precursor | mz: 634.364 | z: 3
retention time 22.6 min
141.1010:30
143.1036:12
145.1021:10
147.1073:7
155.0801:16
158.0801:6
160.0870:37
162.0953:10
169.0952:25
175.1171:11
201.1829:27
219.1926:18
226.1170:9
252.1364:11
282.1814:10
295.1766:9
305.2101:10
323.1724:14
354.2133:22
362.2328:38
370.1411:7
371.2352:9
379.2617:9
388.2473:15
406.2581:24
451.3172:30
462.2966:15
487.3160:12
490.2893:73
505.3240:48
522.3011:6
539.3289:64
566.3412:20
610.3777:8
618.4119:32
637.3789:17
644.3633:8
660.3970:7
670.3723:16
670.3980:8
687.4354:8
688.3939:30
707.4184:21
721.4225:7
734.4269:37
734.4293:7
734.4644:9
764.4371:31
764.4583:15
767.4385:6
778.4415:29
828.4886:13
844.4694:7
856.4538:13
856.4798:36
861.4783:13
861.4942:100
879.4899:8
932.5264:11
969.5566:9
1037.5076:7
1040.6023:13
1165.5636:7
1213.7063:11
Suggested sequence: [+304.2054]-GQPTPALAPGPAPAPVR - 99%
PTMs: an iTRAQ 8-plex tag on the N-terminus | Theoretical neutral mass: 1900.0837 Da | Source protein: DnaJ homolog subfamily B member 6 (Dnajb6, O54946) | Taxon: Mus musculus | Order not fixed by the main ion series: P3-T4, P5-A6, P11-A12, P13-A14, P15-V16
Marked peaks: 141.1010 -> int PA-CO, 155.0801 -> int PG, 169.0952 -> int PA, 175.1171 -> y1, 226.1170 -> int QP, 282.1814 -> int PAL, 305.2101 -> whole tag, 323.1724 -> int APGP, 354.2133 -> y7^2, 362.2328 -> b1, 371.2352 -> y3, 462.2966 -> a2, 490.2893 -> b2, 522.3011 -> y5-NH3, 539.3289 -> y5, 660.3970 -> a4, 670.3723 -> b4-H2O, 688.3939 -> b4, 707.4184 -> y7, 764.4371 -> y8, 767.4385 -> b5-H2O, 828.4886 -> a6, 844.4694 -> y9-NH3, 856.4798 -> b6, 861.4942 -> y9, 932.5264 -> y10, 969.5566 -> b7, 1040.6023 -> b8, 1213.7063 -> y13

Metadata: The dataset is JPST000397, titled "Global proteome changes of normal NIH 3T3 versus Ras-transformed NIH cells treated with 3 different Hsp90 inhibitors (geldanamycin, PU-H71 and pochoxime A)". The sample derives from Mus musculus. Conditions of this sample: material: cultured fibroblast cells; time: 24 h treatment; medium: DMEM with 10% fetal bovine serum; mixed in run: normal NIH-3T3 and Ras-transformed NIH-3T3 cells treated with vehicle (DMSO), geldanamycin, PU-H71 or pochoxime A. Proteolysis was carried out with trypsin. These spectra were measured on TripleTOF 5600.